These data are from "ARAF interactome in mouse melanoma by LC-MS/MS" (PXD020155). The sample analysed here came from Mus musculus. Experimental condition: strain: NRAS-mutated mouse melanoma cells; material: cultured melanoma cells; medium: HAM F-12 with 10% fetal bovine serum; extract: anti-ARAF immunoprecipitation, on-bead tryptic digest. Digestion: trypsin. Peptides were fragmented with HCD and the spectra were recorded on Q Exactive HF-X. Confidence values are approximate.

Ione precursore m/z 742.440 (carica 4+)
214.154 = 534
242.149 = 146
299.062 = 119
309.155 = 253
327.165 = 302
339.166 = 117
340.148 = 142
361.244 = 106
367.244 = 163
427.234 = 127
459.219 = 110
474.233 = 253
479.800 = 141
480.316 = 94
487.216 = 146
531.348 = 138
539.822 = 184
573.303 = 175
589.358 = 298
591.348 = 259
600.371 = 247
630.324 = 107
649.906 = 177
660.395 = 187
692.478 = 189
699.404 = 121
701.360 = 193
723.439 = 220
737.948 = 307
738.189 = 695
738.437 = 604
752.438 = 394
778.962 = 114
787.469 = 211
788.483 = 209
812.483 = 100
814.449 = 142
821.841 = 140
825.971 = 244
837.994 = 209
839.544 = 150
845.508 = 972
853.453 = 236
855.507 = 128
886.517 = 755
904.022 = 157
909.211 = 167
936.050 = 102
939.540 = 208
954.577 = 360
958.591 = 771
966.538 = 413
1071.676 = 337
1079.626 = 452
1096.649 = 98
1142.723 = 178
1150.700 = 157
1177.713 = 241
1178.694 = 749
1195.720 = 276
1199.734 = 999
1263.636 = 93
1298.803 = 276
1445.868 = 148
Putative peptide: QIDFPLRILVPTQFVGAIIGKEGLTIK
Probability: 0.99
Chemical formula: C140H232N34O36 | Theoretical neutral mass: 2965.7368 Da | Matched intensity: 88% | Bond coverage: 17 of 26 | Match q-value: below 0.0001 | From protein: Insulin-like growth factor 2 mRNA-binding protein 2 (Igf2bp2, Q5SF07) | Position in protein: 184-210 | Species: Mus musculus | Neutral mass: 2965.731 Da
Fragment matches:
214.154 = 534 <a2>
242.149 = 146 <b2>
299.062 = 119 <n/a>
309.155 = 253 <internal PTQ-H2O>
327.165 = 302 <internal PTQ>
339.166 = 117 <b3-H2O>
340.148 = 142 <b3-NH3>
361.244 = 106 <y3>
367.244 = 163 <internal PLR>
427.234 = 127 <b7-NH3++>
459.219 = 110 <n/a>
474.233 = 253 <internal PTQF>
479.800 = 141 <y9++>
480.316 = 94 <n/a>
487.216 = 146 <b4-NH3>
531.348 = 138 <y5>
539.822 = 184 <b9-H2O++>
573.303 = 175 <internal PTQFV>
589.358 = 298 <b10-H2O++>
591.348 = 259 <y17+++>
600.371 = 247 <y12++>
630.324 = 107 <internal PTQFVG>
649.906 = 177 <y13++>
660.395 = 187 <y6>
692.478 = 189 <internal PLRILV>
699.404 = 121 <n/a>
701.360 = 193 <n/a>
723.439 = 220 <y14++>
737.948 = 307 <n/a>
738.189 = 695 <precursor-NH3++++>
738.437 = 604 <precursor-NH3++++ 13C>
752.438 = 394 <b13-H2O++>
778.962 = 114 <y15-NH3++>
787.469 = 211 <y15++>
788.483 = 209 <y7>
812.483 = 100 <n/a>
814.449 = 142 <n/a>
821.841 = 140 <y23+++>
825.971 = 244 <b14-H2O++>
837.994 = 209 <y16++>
839.544 = 150 <n/a>
845.508 = 972 <y8>
853.453 = 236 <b7-NH3>
855.507 = 128 <n/a>
886.517 = 755 <y17++>
904.022 = 157 <b16-H2O++>
909.211 = 167 <y25+++>
936.050 = 102 <y18++>
939.540 = 208 <b17-H2O++>
954.577 = 360 <n/a>
958.591 = 771 <y9>
966.538 = 413 <b8-NH3>
1071.676 = 337 <y10>
1079.626 = 452 <b9-NH3>
1096.649 = 98 <b9>
1142.723 = 178 <y11>
1150.700 = 157 <n/a>
1177.713 = 241 <b10-H2O>
1178.694 = 749 <b10-NH3>
1195.720 = 276 <b10>
1199.734 = 999 <y12>
1263.636 = 93 <n/a>
1298.803 = 276 <y13>
1445.868 = 148 <y14>